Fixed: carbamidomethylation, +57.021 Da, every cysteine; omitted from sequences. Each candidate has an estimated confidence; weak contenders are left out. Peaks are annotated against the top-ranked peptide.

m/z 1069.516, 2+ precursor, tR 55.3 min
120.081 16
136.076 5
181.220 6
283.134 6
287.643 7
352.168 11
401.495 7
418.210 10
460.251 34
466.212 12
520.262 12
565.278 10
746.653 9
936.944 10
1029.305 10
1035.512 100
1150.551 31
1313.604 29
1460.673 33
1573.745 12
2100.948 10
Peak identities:
460.251 y(4)
1035.512 y(9)
1150.551 y(10)
1313.604 y(11)
1460.673 y(12)
1573.745 y(13)
352.168 b(3)
466.212 b(4)
565.278 b(5)
418.210 internal GFNV
120.081 immonium F
136.076 immonium Y
Rank 1: FGFNVLFYDPYLSDGVER, 90%
PTMs: none; Explained intensity: 80%; Protein: C-terminal-binding protein 1 (CTBP1, Q13363); Location: 196-213

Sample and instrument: Sample: Homo sapiens. Fragmentation by HCD.